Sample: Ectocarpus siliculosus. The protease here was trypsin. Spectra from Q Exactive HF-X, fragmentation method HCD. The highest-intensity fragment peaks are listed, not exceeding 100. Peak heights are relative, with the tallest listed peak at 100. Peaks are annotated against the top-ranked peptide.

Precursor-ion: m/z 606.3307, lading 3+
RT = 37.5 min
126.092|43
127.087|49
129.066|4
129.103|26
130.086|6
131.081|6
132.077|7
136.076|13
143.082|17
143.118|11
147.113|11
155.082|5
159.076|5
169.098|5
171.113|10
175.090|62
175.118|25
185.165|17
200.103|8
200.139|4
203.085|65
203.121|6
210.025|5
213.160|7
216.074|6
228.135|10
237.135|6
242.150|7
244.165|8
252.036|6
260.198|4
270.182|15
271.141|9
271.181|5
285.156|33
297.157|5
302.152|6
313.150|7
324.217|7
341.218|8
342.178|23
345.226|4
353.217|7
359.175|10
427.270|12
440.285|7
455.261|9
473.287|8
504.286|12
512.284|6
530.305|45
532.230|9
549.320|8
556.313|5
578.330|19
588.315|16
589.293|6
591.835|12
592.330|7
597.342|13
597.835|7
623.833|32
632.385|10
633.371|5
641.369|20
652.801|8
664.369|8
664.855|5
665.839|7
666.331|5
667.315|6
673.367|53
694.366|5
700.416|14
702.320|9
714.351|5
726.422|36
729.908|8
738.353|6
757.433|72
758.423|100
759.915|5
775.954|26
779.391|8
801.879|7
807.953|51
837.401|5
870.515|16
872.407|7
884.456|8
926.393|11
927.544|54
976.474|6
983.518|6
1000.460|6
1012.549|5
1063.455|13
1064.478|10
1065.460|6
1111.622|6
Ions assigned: y1-H2O = 129.10, y1-NH3 = 130.09, y1 = 147.11, a2 = 175.09, b2 = 203.09, int VAG = 228.14, y2 = 260.20, int VGI = 270.18, int VAGG = 285.16, b3 = 302.15, int GIVA = 341.22, b4 = 359.18, y4-CH4SO = 440.29, y4 = 504.29, y11-CH4SO^2 = 556.31, y11^2 = 588.32, y12-CH4SO^2 = 591.84, y12^2 = 623.83, y5 = 632.39, y13-CH4SO^2 = 641.37, y13-H2O^2 = 664.37, y13-NH3^2 = 664.86, y13^2 = 673.37, y15-CH4SO^2 = 726.42, y14^2 = 729.91, y15^2 = 758.42, y16-CH4SO^2 = 775.95, b16^2 = 779.39, y16^2 = 807.95, y11-CH4SO = 1111.62
What it could be:
#1 AMVGIVAGGGRTDKPM(+15.99)LK (99%)
Elemental formula: C77H137N23O23S2
Calculated monoisotopic mass: 1815.9699 Da
Share of listed intensity explained: 46%
From protein: Uncharacterized protein (Esi_0092_0010, D7G8U3)
Protein positions: 164-181
Protein's organism: Ectocarpus siliculosus
Stretches of unproven order: A1-M2, G8-D13, P15-M16